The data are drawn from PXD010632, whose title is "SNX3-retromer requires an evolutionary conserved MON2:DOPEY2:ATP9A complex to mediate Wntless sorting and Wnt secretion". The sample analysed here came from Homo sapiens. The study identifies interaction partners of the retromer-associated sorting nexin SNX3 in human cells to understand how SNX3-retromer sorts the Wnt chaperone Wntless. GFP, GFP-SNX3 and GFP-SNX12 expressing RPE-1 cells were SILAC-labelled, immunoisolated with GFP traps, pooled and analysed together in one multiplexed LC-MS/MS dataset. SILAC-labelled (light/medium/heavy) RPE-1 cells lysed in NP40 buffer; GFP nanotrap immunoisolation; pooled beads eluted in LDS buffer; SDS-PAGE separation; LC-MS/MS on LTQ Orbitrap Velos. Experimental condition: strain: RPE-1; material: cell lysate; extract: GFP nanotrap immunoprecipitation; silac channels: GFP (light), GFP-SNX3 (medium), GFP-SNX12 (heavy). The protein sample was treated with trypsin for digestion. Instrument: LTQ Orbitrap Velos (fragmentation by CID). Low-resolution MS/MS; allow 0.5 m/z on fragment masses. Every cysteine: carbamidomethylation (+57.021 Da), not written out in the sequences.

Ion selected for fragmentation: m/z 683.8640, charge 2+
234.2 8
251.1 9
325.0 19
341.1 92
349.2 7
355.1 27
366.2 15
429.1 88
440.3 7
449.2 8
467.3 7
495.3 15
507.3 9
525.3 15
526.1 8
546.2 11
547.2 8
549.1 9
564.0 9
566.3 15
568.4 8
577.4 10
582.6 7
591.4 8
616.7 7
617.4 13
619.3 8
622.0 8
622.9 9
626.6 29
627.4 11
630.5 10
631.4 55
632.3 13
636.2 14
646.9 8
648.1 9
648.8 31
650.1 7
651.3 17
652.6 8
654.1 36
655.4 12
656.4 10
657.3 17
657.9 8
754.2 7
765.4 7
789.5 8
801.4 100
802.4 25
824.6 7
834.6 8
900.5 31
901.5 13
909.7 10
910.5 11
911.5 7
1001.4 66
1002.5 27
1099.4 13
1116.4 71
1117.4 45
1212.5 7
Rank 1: NK[Label:13C(6)15N(2)]DTVFEEQIK[Label:13C(6)15N(2)], probability 99%
Modified residues: a heavy SILAC label on K2 and a heavy SILAC label on K11
Formula: C47[13C]12H95N11[15N]4O21
Bonds covered: 8 of 10
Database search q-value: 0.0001
Protein: Unconventional myosin-Va (MYO5A, Q9Y4I1)
Position in protein: 568-578
Observed mass: 1365.713 Da
Order taken from the database: N1-K2, E8-Q9
Fragment annotation:
525.3 y4+
654.1 y5+
801.4 y6+
900.5 y7+
1001.4 y8+
1116.4 y9+
251.1 b2+
366.2 b3+
467.3 b4+
566.3 b5+
1099.4 b9+
1212.5 b10+
507.3 y4-H2O+
636.2 y5-H2O+
234.2 b2-NH3+
349.2 b3-NH3+
449.2 b4-H2O+
549.1 b5-NH3+
802.4 y6+ iso1
901.5 y7+ iso1
1002.5 y8+ iso1
1117.4 y9+ iso1